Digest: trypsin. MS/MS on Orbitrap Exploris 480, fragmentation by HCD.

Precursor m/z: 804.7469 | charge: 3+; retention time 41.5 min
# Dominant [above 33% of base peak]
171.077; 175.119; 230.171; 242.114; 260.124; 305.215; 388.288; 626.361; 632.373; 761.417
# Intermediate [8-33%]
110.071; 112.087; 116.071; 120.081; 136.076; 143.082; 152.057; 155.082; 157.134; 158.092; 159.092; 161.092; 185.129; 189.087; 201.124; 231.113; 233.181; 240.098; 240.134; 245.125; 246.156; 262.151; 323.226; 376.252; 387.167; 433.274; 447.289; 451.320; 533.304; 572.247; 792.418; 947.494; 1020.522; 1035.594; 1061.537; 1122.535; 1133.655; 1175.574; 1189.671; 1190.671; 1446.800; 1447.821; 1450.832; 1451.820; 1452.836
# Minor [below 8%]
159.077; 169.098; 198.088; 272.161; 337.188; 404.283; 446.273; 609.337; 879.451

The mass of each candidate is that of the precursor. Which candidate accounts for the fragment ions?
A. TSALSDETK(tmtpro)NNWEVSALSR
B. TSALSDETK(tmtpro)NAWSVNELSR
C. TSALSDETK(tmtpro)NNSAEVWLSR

TSALSDETK(tmtpro)NNWEVSALSR, labeled A.

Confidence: near certain
Annotated peaks: [(112.087, "Imm-R-NH3"), (157.134, "int AL-CO"), (158.092, "y(1)-NH3"), (159.077, "int SA"), (159.092, "Imm-W"), (161.092, "a(2)"), (171.077, "b(2)-H2O"), (175.119, "y(1)"), (185.129, "int AL"), (189.087, "b(2)"), (201.124, "int LS"), (242.114, "b(3)-H2O"), (245.125, "y(2)-NH3"), (260.124, "b(3)"), (262.151, "y(2)"), (272.161, "int SAL"), (305.215, "whole tag"), (446.273, "y(4)"), (533.304, "y(5)"), (632.373, "y(6)"), (761.417, "y(7)"), (947.494, "y(8)"), (1020.522, "y(15)++"), (1061.537, "y(9)"), (1175.574, "y(10)")]